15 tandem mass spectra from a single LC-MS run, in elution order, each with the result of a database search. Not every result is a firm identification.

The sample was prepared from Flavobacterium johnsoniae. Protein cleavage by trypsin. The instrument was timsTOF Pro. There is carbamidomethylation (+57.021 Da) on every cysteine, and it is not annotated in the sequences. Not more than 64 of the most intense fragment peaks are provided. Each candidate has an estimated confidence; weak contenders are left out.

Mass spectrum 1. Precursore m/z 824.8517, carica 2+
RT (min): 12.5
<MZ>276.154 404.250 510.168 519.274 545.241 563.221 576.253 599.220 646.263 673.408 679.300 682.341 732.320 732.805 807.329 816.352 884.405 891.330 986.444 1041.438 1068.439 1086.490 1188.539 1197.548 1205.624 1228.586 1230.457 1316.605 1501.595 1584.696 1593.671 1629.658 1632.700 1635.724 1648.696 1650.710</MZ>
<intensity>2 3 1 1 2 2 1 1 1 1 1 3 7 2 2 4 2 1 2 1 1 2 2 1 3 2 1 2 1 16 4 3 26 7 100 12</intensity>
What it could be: {"GQM(+15.99)ETTTSDYDKEK": 0.90}
Calculated mass: 1647.6934 Da
Protein: Chaperonin GroEL (groEL, A5FIV1)
Precursor neutral mass: 1647.689 Da
Fragment assignments: 1648.696 = precursor, 732.320 = y12²⁺, 816.352 = precursor-NH3²⁺, 682.341 = y5, 404.250 = y3, 563.221 = b5, 884.405 = y7, 1316.605 = y11, 276.154 = y2, 1086.490 = y9, 646.263 = b6-H2O, 519.274 = y4

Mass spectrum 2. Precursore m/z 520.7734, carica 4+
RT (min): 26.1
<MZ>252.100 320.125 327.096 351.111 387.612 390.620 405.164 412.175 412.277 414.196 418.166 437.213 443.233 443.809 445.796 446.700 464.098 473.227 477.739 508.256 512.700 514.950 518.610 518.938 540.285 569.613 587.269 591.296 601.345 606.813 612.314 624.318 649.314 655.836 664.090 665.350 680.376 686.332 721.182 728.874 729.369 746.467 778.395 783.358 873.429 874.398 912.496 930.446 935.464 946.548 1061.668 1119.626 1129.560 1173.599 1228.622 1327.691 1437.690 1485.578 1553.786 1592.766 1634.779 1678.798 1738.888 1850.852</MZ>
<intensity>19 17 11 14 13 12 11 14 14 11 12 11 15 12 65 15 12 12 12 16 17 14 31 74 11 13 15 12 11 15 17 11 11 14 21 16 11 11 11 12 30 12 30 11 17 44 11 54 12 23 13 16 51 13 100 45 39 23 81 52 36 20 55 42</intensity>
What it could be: {"IVEANPEVVSHNMETVRR": 0.90}
Calculated mass: 2079.0531 Da
Protein: Lipoyl synthase (lipA, A5FNF9)
Precursor neutral mass: 2079.064 Da
Fragment assignments: 1228.622 = y10, 1553.786 = y13, 1738.888 = y15, 1129.560 = y9, 1327.691 = y11, 518.610 = y13³⁺, 443.233 = y11³⁺, 412.277 = y3-H2O, 655.836 = y11-NH3²⁺, 728.874 = y12²⁺

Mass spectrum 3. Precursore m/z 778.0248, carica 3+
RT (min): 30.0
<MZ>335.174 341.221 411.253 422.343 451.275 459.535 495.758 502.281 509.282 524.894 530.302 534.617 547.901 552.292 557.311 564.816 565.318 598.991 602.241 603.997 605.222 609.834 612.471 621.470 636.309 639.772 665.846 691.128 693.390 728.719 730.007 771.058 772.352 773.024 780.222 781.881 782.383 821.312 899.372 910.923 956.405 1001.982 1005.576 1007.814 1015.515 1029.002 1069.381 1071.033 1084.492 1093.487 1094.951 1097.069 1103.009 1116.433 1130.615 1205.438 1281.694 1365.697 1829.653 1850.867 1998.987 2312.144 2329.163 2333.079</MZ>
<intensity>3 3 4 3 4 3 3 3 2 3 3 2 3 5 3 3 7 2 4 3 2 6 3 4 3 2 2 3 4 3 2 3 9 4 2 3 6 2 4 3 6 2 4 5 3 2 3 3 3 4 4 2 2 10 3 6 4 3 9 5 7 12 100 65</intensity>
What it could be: {"KFDKPTIVEASCGECQFGMK": 0.90}
Calculated mass: 2331.0698 Da
Protein: Glutaminyl-tRNA synthetase (Fjoh_1741, A5FJ48)
Precursor neutral mass: 2331.053 Da
Fragment assignments: 1116.433 = y9, 772.352 = precursor-NH3³⁺, 565.318 = b10²⁺, 956.405 = y8, 1850.867 = b16, 1093.487 = b19²⁺, 602.241 = y10²⁺, 899.372 = y7, 335.174 = y3, 1084.492 = b19-H2O²⁺, 781.881 = b14²⁺

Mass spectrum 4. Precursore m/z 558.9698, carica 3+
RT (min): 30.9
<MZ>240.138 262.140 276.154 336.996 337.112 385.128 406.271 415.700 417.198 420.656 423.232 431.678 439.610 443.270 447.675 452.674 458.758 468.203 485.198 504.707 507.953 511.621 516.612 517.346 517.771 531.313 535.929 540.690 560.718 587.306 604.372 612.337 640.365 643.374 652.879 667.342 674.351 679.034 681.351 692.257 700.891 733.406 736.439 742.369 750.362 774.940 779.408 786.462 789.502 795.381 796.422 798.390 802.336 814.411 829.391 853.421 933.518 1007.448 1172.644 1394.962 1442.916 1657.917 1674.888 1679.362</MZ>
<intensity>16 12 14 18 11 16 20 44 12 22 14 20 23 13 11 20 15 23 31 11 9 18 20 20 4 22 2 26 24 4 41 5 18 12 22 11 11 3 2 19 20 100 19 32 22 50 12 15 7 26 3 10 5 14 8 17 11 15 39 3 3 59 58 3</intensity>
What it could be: {"GAENLEKSLESLKEK": 0.90}
Calculated mass: 1673.8836 Da
Precursor neutral mass: 1673.888 Da
Fragment assignments: 733.406 = y6, 1674.888 = precursor, 604.372 = y5, 1172.644 = y10-H2O, 742.369 = b7, 468.203 = b5-NH3, 531.313 = y9²⁺, 700.891 = y12-NH3²⁺, 458.758 = y8-NH3²⁺, 276.154 = y2, 643.374 = y11-H2O²⁺, 417.198 = int(SLES), 933.518 = y8, 829.391 = b8

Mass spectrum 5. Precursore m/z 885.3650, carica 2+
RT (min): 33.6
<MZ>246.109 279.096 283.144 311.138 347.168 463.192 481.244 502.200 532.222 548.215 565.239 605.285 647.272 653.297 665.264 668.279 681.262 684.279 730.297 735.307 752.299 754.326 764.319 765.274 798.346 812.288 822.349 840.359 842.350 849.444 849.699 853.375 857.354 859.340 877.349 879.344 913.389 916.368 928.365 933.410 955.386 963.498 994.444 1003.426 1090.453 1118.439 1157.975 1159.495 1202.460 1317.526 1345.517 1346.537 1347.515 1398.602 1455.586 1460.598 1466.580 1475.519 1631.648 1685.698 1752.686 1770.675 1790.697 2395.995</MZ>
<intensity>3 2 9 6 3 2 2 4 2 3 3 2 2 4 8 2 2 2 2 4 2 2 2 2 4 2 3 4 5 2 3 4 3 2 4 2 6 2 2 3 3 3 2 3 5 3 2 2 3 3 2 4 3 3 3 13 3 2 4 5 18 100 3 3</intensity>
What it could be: {"FYLGGDGM(+15.99)ANYSMDGR": 0.90}
Calculated mass: 1768.7185 Da
Protein: Surface antigen (D15) (Fjoh_1690, A5FJ90)
Precursor neutral mass: 1768.715 Da
Fragment assignments: 283.144 = a2, 913.389 = y8, 311.138 = b2, 842.350 = y7, 653.297 = b6, 853.375 = precursor-CH4SO²⁺, 347.168 = y3, 565.239 = y5, 857.354 = b8, 548.215 = y5-NH3, 730.297 = y14²⁺, 481.244 = b4

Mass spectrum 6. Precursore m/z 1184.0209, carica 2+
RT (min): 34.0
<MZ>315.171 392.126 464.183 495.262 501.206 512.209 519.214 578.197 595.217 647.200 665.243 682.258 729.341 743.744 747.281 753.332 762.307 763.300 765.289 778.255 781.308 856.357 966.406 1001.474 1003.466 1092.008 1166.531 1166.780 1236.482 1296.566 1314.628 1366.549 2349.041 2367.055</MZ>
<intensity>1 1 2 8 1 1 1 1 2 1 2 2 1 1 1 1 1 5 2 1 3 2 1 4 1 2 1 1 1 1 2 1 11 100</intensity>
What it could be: {"ADYNMSVGQSELASGQAYYNAK": 0.90}
Calculated mass: 2366.0485 Da
Protein: Iron complex outermembrane recepter protein (SAMN05444388_101451, A0A1M5GK54)
Precursor neutral mass: 2366.027 Da
Fragment assignments: 495.262 = y4, 763.300 = b7-H2O, 1001.474 = y9, 781.308 = b7, 595.217 = b5, 682.258 = b6, 1314.628 = y12, 464.183 = b4, 578.197 = b5-NH3, 315.171 = y3-NH3, 966.406 = b9, 753.332 = a7

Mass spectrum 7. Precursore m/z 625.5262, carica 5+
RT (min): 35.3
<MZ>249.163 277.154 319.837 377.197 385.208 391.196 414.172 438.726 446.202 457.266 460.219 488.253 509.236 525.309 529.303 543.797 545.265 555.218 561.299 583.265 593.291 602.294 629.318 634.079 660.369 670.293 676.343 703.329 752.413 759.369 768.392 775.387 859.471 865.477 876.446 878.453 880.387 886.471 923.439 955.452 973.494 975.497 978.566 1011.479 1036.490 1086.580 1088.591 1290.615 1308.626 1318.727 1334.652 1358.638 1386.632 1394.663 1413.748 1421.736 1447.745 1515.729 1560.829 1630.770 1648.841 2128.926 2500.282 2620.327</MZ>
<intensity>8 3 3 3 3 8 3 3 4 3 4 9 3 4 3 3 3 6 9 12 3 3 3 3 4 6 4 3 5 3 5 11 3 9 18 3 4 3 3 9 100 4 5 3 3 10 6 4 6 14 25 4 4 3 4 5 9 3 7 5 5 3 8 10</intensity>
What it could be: {"LYNISPGYQHPKDPNSLLIPTDVEKER": 0.90}
Calculated mass: 3122.6037 Da
Protein: TonB-dependent receptor, plug (Fjoh_1438, A5FJZ8)
Precursor neutral mass: 3122.595 Da
Fragment assignments: 973.494 = y8, 876.446 = y7, 583.265 = int(PGYQH), 775.387 = y6, 2620.327 = y23, 1086.580 = y9, 561.299 = y4, 391.196 = b3, 249.163 = a2, 446.202 = int(PGYQ), 660.369 = y5, 438.726 = y7²⁺, 543.797 = y9²⁺, 277.154 = b2, 1036.490 = b9

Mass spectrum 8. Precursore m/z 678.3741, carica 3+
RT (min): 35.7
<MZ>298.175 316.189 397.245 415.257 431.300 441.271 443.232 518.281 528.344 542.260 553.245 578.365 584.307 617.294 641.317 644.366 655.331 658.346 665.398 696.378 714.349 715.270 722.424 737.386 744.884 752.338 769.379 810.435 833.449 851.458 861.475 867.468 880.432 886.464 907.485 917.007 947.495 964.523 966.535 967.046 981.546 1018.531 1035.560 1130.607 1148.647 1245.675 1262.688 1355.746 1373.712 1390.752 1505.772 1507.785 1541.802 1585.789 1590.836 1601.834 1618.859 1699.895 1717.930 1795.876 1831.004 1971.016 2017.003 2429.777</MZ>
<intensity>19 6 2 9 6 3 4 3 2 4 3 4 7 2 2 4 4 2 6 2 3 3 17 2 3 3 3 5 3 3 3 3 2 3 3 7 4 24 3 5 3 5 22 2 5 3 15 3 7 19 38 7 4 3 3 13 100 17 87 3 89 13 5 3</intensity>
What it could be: {"TTLVLDQNLANQGSFGVKK": 0.99}
Calculated mass: 2032.0953 Da
Protein: DUF3078 domain-containing protein (SAMN05444388_101411, A0A1M5GH43)
Precursor neutral mass: 2032.100 Da
Fragment assignments: 1618.859 = y15, 1831.004 = y17, 1717.930 = y16, 1505.772 = y14, 964.523 = y9, 1035.560 = y10, 298.175 = b3-H2O, 1390.752 = y13, 1699.895 = y16-H2O, 722.424 = y7, 1262.688 = y12, 1601.834 = y15-NH3, 415.257 = b4, 1373.712 = y13-NH3, 665.398 = y6, 431.300 = y4, 316.189 = b3, 1018.531 = y10-NH3, 1148.647 = y11, 947.495 = y9-NH3, 578.365 = y5, 518.281 = y10²⁺, 1245.675 = y12-NH3, 744.884 = y14-NH3²⁺, 441.271 = int(LVLD), 1585.789 = b15-NH3, 833.449 = y8-NH3, 867.468 = b8-H2O, 966.535 = y18²⁺, 907.485 = y17-NH3²⁺, 528.344 = b5, 397.245 = b4-H2O

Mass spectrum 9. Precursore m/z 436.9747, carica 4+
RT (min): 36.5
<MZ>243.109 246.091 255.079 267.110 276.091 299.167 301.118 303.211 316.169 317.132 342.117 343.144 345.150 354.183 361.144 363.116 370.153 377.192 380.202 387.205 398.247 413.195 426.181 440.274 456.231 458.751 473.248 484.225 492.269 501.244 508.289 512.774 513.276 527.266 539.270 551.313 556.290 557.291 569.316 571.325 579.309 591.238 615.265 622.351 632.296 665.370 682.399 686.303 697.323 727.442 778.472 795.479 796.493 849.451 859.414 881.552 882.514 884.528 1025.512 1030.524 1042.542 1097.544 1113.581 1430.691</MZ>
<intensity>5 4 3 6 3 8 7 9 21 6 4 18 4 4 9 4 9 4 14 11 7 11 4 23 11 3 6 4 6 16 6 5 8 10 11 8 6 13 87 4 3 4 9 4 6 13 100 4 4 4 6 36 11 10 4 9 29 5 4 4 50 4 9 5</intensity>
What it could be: {"AMLANMACSLIEHKR": 0.99}
Calculated mass: 1743.8583 Da
Protein: Large ribosomal subunit protein bL17 (rplQ, A5FN14)
Precursor neutral mass: 1743.870 Da
Fragment assignments: 682.399 = y5, 569.316 = y4, 1042.542 = y8, 795.479 = y6, 882.514 = y7, 440.274 = y3, 316.169 = b3, 501.244 = b5, 665.370 = y5-NH3, 557.291 = y9²⁺, 387.205 = b4, 303.211 = y2, 1113.581 = y9, 615.265 = b6-NH3, 551.313 = y4-H2O, 398.247 = y6²⁺, 508.289 = int(IEHK), 632.296 = b6, 267.110 = int(EH), 778.472 = y6-NH3, 512.774 = y8-H2O²⁺, 363.116 = int(MAC), 686.303 = b7-NH3, 1025.512 = y8-NH3, 484.225 = b5-NH3, 246.091 = int(NM)

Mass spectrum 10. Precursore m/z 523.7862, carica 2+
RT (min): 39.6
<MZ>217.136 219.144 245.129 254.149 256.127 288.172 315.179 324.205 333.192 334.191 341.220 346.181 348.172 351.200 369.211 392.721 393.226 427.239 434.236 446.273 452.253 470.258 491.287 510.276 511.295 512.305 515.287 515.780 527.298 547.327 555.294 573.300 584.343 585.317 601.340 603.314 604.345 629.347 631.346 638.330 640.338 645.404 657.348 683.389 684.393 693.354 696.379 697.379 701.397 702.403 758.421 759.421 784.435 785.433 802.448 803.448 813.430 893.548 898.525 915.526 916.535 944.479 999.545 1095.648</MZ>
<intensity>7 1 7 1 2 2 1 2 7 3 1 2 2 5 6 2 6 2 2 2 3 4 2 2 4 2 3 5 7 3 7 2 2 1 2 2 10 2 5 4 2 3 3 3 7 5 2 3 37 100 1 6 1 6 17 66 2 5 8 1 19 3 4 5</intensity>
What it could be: {"MLTPGTLWK": 0.99}
Calculated mass: 1045.5630 Da
Precursor neutral mass: 1045.558 Da
Fragment assignments: 701.397 = y6, 802.448 = y7, 604.345 = y5, 245.129 = b2, 333.192 = y2, 555.294 = int(PGTLW), 217.136 = a2, 369.211 = int(LTPG), 785.433 = y7-NH3, 351.200 = y6²⁺, 683.389 = y6-H2O, 547.327 = y4, 346.181 = b3, 392.721 = y7-H2O²⁺, 696.379 = b7-H2O, 446.273 = y3, 256.127 = int(TPG), 784.435 = y7-H2O, 315.179 = y2-H2O, 915.526 = y8

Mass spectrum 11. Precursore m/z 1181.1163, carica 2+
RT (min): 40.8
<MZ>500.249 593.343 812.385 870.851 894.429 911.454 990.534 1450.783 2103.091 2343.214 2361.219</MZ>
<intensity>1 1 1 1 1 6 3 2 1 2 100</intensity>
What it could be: {"SAVQNSPGAVPVTYPSGGVAVTFR": 0.60}
Precursor neutral mass: 2360.218 Da
Fragment assignments: 2361.219 = precursor, 911.454 = b10, 990.534 = y10, 1450.783 = y14, 593.343 = y5, 894.429 = b10-NH3, 812.385 = b9, 500.249 = b5

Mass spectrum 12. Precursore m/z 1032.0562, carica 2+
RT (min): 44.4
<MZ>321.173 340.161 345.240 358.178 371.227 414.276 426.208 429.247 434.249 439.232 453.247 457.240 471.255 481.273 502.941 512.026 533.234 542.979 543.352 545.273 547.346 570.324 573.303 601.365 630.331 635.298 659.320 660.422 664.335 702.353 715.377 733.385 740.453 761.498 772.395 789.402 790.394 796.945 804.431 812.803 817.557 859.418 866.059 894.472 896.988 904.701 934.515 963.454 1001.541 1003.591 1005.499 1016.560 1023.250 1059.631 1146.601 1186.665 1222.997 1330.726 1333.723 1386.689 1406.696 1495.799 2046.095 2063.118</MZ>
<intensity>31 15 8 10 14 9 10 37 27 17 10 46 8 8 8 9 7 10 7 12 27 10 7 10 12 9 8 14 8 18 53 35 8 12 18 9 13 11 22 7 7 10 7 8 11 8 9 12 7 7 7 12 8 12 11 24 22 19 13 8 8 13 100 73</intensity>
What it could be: {"GAAASVLYGSQGANGVILLSSK": 0.99}
Calculated mass: 2062.1059 Da
Precursor neutral mass: 2062.098 Da
Fragment assignments: 715.377 = b8-H2O, 457.240 = b6, 429.247 = a6, 733.385 = b8, 321.173 = y3, 547.346 = y5, 1186.665 = y12, 1330.726 = y14, 772.395 = b9-H2O, 439.232 = b6-H2O, 340.161 = b5-H2O, 371.227 = int(ASVL), 660.422 = y6, 790.394 = b9, 896.988 = y18²⁺, 358.178 = b5, 570.324 = b7, 859.418 = b10-H2O, 1386.689 = b16-NH3, 1005.499 = b11

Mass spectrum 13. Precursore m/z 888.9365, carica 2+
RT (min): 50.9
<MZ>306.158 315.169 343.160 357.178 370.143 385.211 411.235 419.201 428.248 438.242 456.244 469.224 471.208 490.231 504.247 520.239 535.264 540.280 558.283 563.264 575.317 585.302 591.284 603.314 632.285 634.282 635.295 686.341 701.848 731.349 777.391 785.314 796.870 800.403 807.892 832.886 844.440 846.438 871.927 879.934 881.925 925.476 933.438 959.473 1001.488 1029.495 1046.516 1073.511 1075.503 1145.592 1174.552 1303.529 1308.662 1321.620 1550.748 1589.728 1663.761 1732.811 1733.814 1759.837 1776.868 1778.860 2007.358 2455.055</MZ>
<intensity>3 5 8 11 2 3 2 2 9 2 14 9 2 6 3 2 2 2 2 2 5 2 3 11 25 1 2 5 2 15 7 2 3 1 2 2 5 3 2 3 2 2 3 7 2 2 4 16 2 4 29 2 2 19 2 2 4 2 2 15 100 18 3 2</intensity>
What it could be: {"IAGDVFTNDIVYYMR": 0.99}
Calculated mass: 1775.8553 Da
Protein: Cell shape-determining protein MreB (mreB, A0A1B2TXW2)
Precursor neutral mass: 1775.858 Da
Fragment assignments: 1776.868 = precursor, 1174.552 = y9, 632.285 = y4, 1321.620 = y10, 1073.511 = y8, 731.349 = y5, 456.244 = b5, 357.178 = b4, 603.314 = b6, 428.248 = a5, 469.224 = y3, 343.160 = int(NDI), 959.473 = y7, 844.440 = y6, 686.341 = b7-H2O, 575.317 = a6, 1663.761 = y14, 1046.516 = b10, 1145.592 = b11, 796.870 = y13²⁺, 933.438 = b9, 306.158 = y2, 879.934 = precursor-H2O²⁺, 438.242 = b5-H2O, 1029.495 = b10-NH3, 701.848 = y11-H2O²⁺, 585.302 = b6-H2O, 1308.662 = b12, 800.403 = b8-H2O

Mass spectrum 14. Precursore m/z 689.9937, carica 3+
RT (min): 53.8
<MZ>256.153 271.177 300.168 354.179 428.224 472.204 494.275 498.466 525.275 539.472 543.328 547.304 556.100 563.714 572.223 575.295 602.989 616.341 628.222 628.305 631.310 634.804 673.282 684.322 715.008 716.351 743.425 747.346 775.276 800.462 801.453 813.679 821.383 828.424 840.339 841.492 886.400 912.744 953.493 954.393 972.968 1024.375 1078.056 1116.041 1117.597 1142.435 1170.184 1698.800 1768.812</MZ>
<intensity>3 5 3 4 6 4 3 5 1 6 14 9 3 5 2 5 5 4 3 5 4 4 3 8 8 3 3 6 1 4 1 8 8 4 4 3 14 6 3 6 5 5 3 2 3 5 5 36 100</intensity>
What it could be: {"WIAGFPEGQEAWSDYRR": 0.90}
Calculated mass: 2066.9599 Da
Protein: Susd and RagB outer membrane lipoprotein (SAMN05444388_10227, A0A1M5IBB6)
Precursor neutral mass: 2066.959 Da
Fragment assignments: 1768.812 = y15, 684.322 = precursor-NH3³⁺, 428.224 = b4, 747.346 = y12²⁺, 575.295 = b5, 494.275 = y3, 300.168 = b2

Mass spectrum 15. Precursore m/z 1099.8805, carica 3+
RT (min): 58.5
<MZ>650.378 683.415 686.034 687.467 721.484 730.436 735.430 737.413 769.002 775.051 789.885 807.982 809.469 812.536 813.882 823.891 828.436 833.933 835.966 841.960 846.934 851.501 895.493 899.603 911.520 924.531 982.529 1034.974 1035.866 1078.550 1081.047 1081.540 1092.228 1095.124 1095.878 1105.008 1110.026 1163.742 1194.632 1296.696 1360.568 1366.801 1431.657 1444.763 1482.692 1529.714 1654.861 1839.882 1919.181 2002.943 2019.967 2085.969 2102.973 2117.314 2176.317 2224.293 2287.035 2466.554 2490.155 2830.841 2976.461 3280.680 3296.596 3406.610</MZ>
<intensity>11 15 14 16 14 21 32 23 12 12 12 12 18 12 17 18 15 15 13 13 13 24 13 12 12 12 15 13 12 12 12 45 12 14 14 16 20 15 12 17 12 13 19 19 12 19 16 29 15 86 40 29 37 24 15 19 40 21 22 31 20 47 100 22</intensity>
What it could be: {"DMNAGSVHTLIM(+15.99)SGVNPVYTLADSASFVSGLK": 0.65, "DM(+15.99)NAGSVHTLIMSGVNPVYTLADSASFVSGLK": 0.25}
The peaks do not settle the modification site.
Protein: Quinol:cytochrome c oxidoreductase iron-sulfur protein (SAMN05444388_101280, A0A1M5G6W1)
Precursor neutral mass: 3296.620 Da
Fragment assignments, taking the likeliest candidate: 2002.943 = b19, 1081.540 = y11, 2085.969 = b20-H2O, 1839.882 = b18, 737.413 = y7, 2490.155 = b24, 1529.714 = b15, 813.882 = b16-NH3²⁺, 1654.861 = y16, 895.493 = y9, 1194.632 = y12, 1482.692 = b29-NH3²⁺, 650.378 = y6